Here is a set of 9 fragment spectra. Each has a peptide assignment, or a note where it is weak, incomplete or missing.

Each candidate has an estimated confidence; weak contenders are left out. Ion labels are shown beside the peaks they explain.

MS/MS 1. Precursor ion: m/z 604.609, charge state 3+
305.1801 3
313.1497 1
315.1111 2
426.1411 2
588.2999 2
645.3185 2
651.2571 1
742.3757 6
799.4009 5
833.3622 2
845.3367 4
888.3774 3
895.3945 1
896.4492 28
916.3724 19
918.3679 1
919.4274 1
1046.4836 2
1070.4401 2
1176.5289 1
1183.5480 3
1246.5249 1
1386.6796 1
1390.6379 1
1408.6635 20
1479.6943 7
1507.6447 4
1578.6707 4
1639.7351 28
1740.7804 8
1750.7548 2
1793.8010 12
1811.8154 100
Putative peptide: no reliable match

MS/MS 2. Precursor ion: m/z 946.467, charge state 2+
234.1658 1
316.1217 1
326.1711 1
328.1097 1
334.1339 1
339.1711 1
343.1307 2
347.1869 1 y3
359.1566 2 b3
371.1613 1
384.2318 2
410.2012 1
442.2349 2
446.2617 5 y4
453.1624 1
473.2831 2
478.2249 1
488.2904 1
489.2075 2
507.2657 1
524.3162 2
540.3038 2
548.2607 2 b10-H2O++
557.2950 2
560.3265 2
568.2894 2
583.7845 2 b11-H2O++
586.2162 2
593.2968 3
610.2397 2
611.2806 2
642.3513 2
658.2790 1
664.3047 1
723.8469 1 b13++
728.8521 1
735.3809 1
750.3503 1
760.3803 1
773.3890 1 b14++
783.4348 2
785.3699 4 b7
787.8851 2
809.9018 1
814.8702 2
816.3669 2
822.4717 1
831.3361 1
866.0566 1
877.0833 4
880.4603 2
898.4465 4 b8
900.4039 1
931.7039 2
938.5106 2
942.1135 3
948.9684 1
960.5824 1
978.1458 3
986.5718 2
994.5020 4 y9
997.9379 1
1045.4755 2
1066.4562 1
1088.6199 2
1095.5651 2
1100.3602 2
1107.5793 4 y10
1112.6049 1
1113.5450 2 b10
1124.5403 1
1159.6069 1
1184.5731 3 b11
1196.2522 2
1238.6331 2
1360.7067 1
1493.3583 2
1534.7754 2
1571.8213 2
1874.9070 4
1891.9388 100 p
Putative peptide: KDDPLTN[Deamidated]LNTAFDVAEK
Reliability: 0.55
Alternatives: nothing close

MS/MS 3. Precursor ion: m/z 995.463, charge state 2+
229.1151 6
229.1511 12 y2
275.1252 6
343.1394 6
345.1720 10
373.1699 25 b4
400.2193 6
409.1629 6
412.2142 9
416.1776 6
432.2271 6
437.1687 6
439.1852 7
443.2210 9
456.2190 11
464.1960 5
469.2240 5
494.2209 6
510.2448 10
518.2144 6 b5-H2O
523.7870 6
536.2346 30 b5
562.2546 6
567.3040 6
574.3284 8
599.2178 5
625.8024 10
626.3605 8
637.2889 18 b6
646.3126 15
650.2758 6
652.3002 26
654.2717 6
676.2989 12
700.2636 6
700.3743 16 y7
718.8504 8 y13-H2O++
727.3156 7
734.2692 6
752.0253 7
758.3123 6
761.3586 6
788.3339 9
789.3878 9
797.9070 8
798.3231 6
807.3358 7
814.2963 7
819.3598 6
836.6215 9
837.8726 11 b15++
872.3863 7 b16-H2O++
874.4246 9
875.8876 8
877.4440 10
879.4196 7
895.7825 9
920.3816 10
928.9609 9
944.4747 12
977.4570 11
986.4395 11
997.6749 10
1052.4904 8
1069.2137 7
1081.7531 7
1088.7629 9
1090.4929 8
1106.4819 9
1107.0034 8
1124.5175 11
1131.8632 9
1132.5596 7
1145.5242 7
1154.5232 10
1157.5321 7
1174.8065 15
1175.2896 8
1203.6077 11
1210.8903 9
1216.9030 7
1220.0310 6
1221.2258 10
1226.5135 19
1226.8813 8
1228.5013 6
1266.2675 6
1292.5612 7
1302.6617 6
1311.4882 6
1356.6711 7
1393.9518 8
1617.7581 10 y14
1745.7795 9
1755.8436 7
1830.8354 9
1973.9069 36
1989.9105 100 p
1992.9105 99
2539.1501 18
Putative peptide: SGEVYTC[Carbamidomethyl]QVEHPSVTSPL
Reliability: 0.55
Alternatives: nothing close

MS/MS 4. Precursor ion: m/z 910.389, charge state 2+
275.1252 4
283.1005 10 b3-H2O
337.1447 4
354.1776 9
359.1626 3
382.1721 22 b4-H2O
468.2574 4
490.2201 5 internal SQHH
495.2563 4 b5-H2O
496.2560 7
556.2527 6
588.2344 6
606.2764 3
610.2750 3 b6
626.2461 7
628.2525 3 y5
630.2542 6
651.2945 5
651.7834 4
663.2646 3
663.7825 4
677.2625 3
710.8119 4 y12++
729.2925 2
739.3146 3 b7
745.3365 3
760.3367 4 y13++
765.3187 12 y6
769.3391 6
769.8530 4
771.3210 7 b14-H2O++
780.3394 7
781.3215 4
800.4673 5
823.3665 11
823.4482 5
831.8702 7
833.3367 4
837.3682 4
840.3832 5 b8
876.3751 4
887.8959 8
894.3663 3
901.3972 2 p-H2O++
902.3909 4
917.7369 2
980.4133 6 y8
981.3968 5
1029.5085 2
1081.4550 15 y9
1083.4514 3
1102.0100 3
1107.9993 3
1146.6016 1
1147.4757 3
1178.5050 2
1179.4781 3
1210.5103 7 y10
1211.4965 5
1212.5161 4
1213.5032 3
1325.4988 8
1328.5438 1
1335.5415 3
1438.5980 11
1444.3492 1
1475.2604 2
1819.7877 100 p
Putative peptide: DGQVIN[Ammonia-loss]ETSQHHDDLE
Reliability: 0.40
Alternatives: nothing close

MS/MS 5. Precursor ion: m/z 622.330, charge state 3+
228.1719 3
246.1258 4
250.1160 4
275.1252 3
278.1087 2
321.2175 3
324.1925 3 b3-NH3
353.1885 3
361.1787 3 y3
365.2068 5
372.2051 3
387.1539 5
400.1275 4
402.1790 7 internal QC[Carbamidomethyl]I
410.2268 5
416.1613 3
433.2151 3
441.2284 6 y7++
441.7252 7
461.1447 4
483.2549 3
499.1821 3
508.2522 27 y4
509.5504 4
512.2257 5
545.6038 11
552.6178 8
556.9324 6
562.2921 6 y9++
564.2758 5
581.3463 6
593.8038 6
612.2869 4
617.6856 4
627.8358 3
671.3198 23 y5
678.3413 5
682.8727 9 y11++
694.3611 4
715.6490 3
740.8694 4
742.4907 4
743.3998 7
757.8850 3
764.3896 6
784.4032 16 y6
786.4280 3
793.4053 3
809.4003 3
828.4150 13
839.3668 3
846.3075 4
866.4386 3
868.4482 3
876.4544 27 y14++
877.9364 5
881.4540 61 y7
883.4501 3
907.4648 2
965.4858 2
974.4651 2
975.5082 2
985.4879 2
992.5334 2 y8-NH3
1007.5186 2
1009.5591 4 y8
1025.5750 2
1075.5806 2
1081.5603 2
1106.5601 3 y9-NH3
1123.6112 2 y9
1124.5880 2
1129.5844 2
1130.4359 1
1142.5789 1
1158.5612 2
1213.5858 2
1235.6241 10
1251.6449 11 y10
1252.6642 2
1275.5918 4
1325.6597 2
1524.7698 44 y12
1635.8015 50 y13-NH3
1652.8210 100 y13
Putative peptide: LVQC[Carbamidomethyl]IQNKPLYFADR
Reliability: 0.99
Alternatives: nothing close
Intensity explained: 61%
Bond coverage: 12 of 14
Cleavage: one end was not made by the enzyme

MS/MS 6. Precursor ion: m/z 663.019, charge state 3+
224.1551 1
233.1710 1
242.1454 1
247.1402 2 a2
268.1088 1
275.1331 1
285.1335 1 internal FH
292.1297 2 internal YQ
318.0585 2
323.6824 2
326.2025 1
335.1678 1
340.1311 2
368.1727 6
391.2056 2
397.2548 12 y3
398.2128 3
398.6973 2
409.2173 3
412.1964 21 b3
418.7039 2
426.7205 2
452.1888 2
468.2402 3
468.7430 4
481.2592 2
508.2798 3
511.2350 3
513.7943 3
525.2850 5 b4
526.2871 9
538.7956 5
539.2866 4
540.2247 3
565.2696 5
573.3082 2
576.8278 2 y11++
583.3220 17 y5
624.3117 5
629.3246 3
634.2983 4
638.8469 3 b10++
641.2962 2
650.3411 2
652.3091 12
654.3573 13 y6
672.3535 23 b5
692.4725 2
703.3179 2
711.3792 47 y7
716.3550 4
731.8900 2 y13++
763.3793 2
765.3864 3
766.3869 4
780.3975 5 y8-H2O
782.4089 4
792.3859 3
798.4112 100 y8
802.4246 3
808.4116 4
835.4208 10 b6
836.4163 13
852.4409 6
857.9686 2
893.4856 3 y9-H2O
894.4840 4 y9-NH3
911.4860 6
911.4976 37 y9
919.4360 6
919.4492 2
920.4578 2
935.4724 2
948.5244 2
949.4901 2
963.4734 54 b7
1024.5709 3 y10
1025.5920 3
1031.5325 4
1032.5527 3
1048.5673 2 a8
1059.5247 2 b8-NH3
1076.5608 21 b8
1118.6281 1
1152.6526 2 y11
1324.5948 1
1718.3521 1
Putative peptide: [Delta:H(2)C(2)]-TFHIFYQLLSGAGEHLK
Reliability: 0.80
Alternatives: nothing close

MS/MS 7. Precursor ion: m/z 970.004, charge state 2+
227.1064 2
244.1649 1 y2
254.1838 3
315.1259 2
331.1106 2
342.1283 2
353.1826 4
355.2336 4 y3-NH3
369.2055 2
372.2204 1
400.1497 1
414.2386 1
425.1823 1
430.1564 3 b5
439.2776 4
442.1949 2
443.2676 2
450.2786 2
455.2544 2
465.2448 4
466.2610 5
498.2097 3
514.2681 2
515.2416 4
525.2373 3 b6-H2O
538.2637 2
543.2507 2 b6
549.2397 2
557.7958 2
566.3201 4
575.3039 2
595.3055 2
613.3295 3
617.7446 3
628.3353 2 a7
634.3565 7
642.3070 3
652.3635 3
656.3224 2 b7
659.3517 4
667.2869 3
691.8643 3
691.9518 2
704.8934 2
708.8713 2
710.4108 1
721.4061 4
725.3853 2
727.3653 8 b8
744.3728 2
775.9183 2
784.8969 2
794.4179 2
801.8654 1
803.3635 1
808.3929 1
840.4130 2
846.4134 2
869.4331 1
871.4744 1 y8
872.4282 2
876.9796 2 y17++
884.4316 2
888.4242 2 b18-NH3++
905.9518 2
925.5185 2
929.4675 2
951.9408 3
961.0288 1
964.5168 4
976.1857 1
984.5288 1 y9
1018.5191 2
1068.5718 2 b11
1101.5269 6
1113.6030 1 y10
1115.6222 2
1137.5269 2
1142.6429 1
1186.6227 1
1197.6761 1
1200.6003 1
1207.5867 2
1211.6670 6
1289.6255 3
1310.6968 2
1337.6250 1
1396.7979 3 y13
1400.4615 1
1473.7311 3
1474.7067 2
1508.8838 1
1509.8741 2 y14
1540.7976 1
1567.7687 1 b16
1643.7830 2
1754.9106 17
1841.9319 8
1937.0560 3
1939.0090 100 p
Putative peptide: DAGEGLLAVQ[Deamidated]ITDPEGKPK
Reliability: 0.30
Alternatives: nothing close

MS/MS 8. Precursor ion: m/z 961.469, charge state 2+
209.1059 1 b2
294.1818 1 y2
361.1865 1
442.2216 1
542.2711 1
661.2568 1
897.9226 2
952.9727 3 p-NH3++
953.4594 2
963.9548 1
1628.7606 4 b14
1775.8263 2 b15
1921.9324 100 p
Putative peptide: HAQAVEELTEQLEQFK with a sodium ion in place of a proton (+21.982 Da) (unlocalised)
Reliability: 0.40
Alternatives: nothing close

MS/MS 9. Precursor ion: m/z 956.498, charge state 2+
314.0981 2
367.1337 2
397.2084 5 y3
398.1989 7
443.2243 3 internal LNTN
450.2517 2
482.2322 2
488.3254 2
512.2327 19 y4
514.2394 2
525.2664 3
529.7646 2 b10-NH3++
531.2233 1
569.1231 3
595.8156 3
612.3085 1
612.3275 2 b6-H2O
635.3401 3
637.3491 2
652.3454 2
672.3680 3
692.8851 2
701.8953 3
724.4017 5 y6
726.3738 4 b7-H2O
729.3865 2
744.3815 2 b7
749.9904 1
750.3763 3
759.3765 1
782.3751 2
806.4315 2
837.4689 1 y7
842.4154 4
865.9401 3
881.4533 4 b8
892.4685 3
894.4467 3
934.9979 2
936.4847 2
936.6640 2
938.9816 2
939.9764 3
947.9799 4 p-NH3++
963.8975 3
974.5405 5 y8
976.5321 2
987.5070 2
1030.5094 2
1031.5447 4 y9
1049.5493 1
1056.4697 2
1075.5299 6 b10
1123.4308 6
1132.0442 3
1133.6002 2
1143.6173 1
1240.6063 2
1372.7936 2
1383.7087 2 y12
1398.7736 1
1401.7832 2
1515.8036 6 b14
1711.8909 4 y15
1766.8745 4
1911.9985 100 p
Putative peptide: SLTLNTNHGHILVDYSK
Reliability: 0.99
Alternatives: nothing close
Intensity explained: 60%
Bond coverage: 9 of 16
Cleavage: one end was not made by the enzyme

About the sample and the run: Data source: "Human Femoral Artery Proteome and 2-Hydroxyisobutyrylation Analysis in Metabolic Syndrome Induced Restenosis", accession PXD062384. The analysed material came from Homo sapiens. Digestion was done with trypsin. Spectra were acquired on timsTOF Pro. These are deconvoluted peaks, so an ion of higher charge, the precursor included, can appear at its 1+ m/z.